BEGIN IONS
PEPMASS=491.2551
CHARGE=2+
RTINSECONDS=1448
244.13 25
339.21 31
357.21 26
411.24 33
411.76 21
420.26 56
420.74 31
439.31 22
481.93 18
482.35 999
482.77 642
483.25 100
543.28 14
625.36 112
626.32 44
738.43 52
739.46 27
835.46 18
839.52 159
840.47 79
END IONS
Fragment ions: 439.31 = y3 +YEK, 625.36 = y4 +W, 738.43 = y5 +I, 839.52 = y6 +T, 420.26 = y6^2, 244.13 = b3 +AAT, 357.21 = b4 +I, 543.28 = b5 +W, 835.46 = b7 +YE, 411.24 = y6-H2O^2, 339.21 = b4-H2O, 482.35 = p-H2O^2, 626.32 = y4 isotope, 739.46 = y5 isotope, 840.47 = y6 isotope
Best candidate: AATIWYEK
Assignment confidence: 99%
Competing matches: none found
Formula: C47H68N10O13
Explained intensity: 68%
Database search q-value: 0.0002
Protein: Ketol-acid reductoisomerase (NADP(+)) 2 (ilvC2, Q8G6V1)
Protein's organism: Bifidobacterium longum
Residues the ladder does not order: Y6-E7

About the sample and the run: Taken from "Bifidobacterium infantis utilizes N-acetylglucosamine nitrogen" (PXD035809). Organisms in this study: Bifidobacterium longum subsp. infantis and Bifidobacterium longum subsp. infantis ATCC 15697 = JCM 1222 = DSM 20088. Conditions of this sample: strain: ATCC 15697 (UMA 272); material: cells; medium: modified MRS with L-cysteine 0.03% only; time: mid-exponential phase. The peptides result from digestion with trypsin. Instrument: Orbitrap Fusion. The fragment scans are low resolution (about ±0.5 m/z).